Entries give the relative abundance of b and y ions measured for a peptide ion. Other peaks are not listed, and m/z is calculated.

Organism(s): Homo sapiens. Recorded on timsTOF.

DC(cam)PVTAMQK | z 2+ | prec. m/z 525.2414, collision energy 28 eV
406.2119(32) [y3], 477.2490(71) [y4], 578.2966(100) [y5], 677.3651(42) [y6], 774.4178(81) [y7]

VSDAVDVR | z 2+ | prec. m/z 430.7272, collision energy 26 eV
274.1874(32) [y2], 373.1718(52) [b4], 389.2143(14) [y3], 488.2827(39) [y4], 559.3198(49) [y5], 674.3468(100) [y6], 761.3788(44) [y7]

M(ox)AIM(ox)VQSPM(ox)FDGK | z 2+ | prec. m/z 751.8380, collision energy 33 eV
204.1343(50) [y2], 319.1612(72) [y3], 332.1638(49) [b3], 466.2296(59) [y4], 479.1992(14) [b4], 578.2676(9) [b5], 613.2650(29) [y5], 706.3262(44) [b6]
710.3178(44) [y6], 793.3583(36) [b7], 797.3498(100) [y7], 925.4084(40) [y8], 1024.4768(24) [y9], 1037.4464(32) [b9], 1171.5122(17) [y10], 1284.5963(31) [y11]

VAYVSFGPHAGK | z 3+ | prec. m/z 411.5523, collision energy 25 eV
275.1714(100) [y3], 412.2303(88) [y4], 509.2831(52) [y5], 566.3045(57) [y6], 567.2905(46) [y11^2], 713.3729(98) [y7], 800.4050(63) [y8], 899.4734(95) [y9]

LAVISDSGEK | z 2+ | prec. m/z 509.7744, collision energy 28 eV
284.1969(23) [b3], 397.2809(48) [b4], 420.2089(41) [y4], 484.3130(46) [b5], 535.2358(37) [y5], 622.2679(100) [y6], 735.3519(89) [y7], 834.4203(14) [y8]
905.4575(61) [y9]

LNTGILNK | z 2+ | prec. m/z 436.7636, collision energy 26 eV
228.1343(57) [b2], 374.2398(49) [y3], 386.2034(10) [b4], 487.3239(28) [y4], 499.2875(22) [b5], 544.3453(49) [y5], 645.3930(100) [y6], 726.4145(17) [b7]
759.4359(48) [y7]

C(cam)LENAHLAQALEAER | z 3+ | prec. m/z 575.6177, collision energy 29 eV
363.1554(65) [b6^2], 375.1987(78) [y3], 419.6974(96) [b7^2], 504.2412(37) [y4], 617.3253(59) [y5], 688.3624(46) [y6], 725.3035(46) [b6], 726.3655(100) [y13^2]
816.4210(60) [y7], 838.3876(47) [b7], 887.4581(99) [y8], 1000.5422(27) [y9], 1037.4833(69) [b9]